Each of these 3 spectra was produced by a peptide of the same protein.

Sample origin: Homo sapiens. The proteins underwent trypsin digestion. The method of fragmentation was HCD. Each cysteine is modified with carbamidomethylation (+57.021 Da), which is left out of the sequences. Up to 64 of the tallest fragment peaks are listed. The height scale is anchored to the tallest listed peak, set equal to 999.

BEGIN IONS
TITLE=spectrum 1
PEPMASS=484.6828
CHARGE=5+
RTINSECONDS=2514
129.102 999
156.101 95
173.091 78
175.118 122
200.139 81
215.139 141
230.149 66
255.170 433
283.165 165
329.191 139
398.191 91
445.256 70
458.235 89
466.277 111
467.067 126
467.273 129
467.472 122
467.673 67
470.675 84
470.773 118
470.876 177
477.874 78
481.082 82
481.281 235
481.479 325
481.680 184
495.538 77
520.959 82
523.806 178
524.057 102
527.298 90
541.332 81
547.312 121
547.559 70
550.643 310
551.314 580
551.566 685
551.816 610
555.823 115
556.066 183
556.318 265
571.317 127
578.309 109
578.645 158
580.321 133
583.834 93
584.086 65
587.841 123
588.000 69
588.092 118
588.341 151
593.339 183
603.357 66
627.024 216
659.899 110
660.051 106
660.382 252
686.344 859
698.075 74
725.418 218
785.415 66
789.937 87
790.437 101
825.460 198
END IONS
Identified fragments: 175.118 y1; 200.139 b2; 466.277 y3; 481.082 precursor-H2O^5; 481.281 precursor-NH3^5; 481.479 precursor-NH3^5 isotope; 481.680 precursor-NH3^5 2nd isotope; 541.332 b5; 550.643 y13^3; 580.321 y4; 593.339 y14^3; 603.357 y9^2; 627.024 y15^3; 659.899 y10^2; 660.051 y16^3; 725.418 y11^2; 789.937 y12^2; 790.437 y12^2 isotope; 825.460 y13^2
Candidates:
  AKELVTKAEMLERVIKNYKR 99%

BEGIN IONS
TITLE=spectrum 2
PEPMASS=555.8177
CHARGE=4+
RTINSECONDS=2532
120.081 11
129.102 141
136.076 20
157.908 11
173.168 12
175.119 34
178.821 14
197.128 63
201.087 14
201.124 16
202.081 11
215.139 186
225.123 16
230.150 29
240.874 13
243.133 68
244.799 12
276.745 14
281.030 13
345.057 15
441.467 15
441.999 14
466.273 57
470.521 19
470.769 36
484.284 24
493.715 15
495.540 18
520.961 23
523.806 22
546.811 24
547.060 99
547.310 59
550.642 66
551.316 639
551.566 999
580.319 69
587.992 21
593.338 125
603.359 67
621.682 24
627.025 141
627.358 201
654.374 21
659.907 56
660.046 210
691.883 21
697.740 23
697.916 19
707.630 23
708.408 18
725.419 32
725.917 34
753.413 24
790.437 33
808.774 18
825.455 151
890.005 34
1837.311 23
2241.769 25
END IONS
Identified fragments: 136.076 immonium Y; 175.119 y1; 201.087 internal AE; 201.124 internal VT; 215.139 a2; 225.123 b2-H2O; 230.150 internal TK; 243.133 b2; 466.273 y3; 470.521 y15^4; 470.769 y15^4 isotope; 550.642 y13^3; 551.316 precursor-H2O^4; 551.566 precursor-NH3^4; 580.319 y4; 593.338 y14^3; 603.359 y9^2; 627.025 y15^3; 627.358 y15^3 isotope; 659.907 y10^2; 660.046 y16^3; 697.740 y17^3; 708.408 y5; 725.419 y11^2; 725.917 y11^2 isotope; 753.413 b7-H2O; 825.455 y13^2
Candidates:
  ELVTKAEMLERVIKNYKR 99%

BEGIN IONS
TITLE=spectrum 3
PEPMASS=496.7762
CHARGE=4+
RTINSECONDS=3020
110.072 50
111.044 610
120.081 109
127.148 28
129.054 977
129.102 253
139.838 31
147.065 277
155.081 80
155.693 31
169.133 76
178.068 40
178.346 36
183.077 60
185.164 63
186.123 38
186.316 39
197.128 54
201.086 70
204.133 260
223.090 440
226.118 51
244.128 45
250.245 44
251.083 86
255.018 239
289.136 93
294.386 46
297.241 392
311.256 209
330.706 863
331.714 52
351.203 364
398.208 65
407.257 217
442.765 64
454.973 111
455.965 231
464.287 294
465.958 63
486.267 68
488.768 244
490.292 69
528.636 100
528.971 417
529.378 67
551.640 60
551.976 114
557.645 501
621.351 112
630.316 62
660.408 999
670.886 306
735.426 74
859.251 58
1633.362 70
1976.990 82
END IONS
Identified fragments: 110.072 immonium H; 120.081 immonium F; 129.102 y1-H2O; 183.077 b2-H2O; 201.086 b2; 407.257 y6^2; 490.292 y12^3; 528.636 y13^3; 529.378 y4; 557.645 y14^3; 621.351 y10^2; 670.886 y11^2
Candidates:
  EALSN[+0.9840]KVDELAHFLLRK 98%

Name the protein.
Melanoma-associated antigen 4 (MAGEA4, P43358).

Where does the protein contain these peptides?
EALSNKVDELAHFLLRK (108-124), AKELVTKAEMLERVIKNYKR (127-146), ELVTKAEMLERVIKNYKR (129-146).

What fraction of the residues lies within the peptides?
Sequence coverage: 37/317 residues, 12%.